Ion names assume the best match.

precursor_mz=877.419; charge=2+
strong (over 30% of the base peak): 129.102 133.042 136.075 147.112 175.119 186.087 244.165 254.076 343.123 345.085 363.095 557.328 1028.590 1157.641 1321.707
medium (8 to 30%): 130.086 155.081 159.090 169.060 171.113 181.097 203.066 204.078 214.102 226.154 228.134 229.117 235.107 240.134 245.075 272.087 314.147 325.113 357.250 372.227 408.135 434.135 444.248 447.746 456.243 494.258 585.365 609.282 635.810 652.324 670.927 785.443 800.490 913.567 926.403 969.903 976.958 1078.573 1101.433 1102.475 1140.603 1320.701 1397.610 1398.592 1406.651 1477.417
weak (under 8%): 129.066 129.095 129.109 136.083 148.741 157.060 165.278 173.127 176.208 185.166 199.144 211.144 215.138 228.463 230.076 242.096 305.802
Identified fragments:
mz,ion
147.112,y1 +K
244.165,y2 +P
357.250,y3 +L
585.365,y5 +LD
800.490,y7 +SK
913.567,y8 +I
1028.590,y9 +D
1157.641,y10 +E
1320.701,y11 +Y
203.066,b2 +DS
363.095,b3 +C[Carbamidomethyl]
434.135,b4 +A
1397.610,b12
129.102,y1-H2O
130.086,y1-NH3
226.154,y2-H2O
1140.603,y10-NH3
345.085,b3-H2O
444.248,DISK internal
133.042,Imm-C(cam)
136.075,Imm-Y
Candidate: DSC[Carbamidomethyl]AYEDISKLDLPK
Assignment confidence: almost certain
Molecular formula: C75H120N18O28S
Calculated mass: 1752.8240 Da
Share of listed intensity explained: 48%
Cleavages seen: 11 of 14
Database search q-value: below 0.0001
Protein: Large ribosomal subunit protein mL50 (MEDL_2182, A0A8S3PTT0)
Residues: 149-163
Protein's organism: Mytilus edulis
Order not fixed by the main ion series: D1-S2, S9-K10, L11-D12

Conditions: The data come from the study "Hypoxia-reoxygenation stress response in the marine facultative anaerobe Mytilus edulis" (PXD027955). This one is from Mytilus edulis. Cleavage enzyme: trypsin. The mass spectrometer was Q Exactive.